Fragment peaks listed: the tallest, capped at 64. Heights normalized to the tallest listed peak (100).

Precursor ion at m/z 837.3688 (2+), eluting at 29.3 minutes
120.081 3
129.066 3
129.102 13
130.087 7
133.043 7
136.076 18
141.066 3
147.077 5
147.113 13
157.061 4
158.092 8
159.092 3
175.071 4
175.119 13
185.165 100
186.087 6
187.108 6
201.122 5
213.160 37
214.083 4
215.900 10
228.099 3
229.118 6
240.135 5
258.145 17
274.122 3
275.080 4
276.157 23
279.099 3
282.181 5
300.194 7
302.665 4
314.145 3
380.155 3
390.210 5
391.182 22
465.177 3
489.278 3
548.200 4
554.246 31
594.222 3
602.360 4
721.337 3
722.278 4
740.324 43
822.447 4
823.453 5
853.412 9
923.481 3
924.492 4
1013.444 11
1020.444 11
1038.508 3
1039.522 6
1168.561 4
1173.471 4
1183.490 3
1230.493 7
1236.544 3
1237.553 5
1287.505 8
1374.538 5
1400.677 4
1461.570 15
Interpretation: LVSSGGC[+57.0215]C[+57.0215]IWYDEK
Confidence: 0.99
Lower-ranked matches: -
Molecular formula: C72H108N18O24S2 | Monoisotopic mass: 1672.7225 Da | Precursor mass error: +0.3 ppm | Explained intensity: 74%
What each peak is: a2+ 185.165; y5+ 740.324; b2+ 213.160; y4+ 554.246; y2+ 276.157; y3+ 391.182; imm Y 136.076; y2-H2O+ 258.145; y12+ 1461.570; y1+ 147.113; y1-H2O+ 129.102; y7+ 1013.444; y6+ 853.412; y10+ 1287.505; y1-NH3+ 130.087; imm C(cam) 133.043; b3+ 300.194; y9+ 1230.493; int. VS 187.108; b3-H2O+ 282.181; y11+ 1374.538; int. SS-CO 147.077; int. SS 175.071; y8+ 1173.471; int. SS-H2O 157.061; y12-H2O++ 722.278; int. GGC[+57.0215] 275.080; int. YD 279.099; int. C[+57.0215]I 274.122; imm W 159.092; int. WYD 465.177; int. WYDE 594.222

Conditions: The material is from Echinococcus multilocularis. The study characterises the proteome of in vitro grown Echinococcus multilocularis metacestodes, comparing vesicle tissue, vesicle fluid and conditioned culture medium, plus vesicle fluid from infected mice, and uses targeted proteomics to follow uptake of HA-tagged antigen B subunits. Conditions of this sample: material: metacestode vesicle tissue; method: nanoLC C18, Q Exactive, data-dependent label-free. Protein cleavage by trypsin. MS2 fragmentation method: HCD.